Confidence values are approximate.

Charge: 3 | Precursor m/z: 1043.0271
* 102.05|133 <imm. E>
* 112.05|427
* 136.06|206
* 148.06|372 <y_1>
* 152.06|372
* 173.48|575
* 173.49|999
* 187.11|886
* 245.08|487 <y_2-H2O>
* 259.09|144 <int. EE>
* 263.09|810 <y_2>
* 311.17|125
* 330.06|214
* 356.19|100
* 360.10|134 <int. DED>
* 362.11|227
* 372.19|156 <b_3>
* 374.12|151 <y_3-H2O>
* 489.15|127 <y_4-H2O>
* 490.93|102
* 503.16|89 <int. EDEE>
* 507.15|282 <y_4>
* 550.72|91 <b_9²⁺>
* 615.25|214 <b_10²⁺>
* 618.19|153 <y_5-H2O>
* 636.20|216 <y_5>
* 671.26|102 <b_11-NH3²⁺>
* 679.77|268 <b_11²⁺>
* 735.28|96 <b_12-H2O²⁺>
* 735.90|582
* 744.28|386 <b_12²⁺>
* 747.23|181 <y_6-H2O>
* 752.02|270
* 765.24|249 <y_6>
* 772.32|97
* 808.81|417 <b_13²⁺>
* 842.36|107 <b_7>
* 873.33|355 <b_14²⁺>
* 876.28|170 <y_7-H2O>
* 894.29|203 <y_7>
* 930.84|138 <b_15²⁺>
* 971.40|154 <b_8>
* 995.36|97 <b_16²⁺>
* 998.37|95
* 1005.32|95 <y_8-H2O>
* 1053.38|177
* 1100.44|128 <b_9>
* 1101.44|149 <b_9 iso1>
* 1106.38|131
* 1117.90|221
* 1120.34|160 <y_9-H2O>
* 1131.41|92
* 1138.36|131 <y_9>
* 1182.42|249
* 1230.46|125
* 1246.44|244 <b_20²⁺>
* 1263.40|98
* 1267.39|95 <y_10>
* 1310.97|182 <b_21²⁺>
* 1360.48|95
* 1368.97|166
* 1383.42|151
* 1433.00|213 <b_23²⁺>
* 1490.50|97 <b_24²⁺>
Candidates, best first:
#1 KNEPEDEEEEEEEEDEDEEEEDEDE [0.99]
Mods: none | Molecular formula: C120H171N27O71 | Calculated mass: 3126.0600 Da | Precursor error: -0.2 ppm | Bond coverage: 17 of 24 | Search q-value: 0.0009 | Organism: Homo sapiens | Precursor neutral mass: 3126.059 Da | Stretches of unproven order: K1-E3, P4-E7, D17-E18, D22-E23

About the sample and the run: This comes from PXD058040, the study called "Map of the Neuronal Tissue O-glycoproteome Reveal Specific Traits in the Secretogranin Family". Material from Homo sapiens was analysed. Digestion: trypsin. Instrument = Orbitrap Fusion; fragmentation = HCD.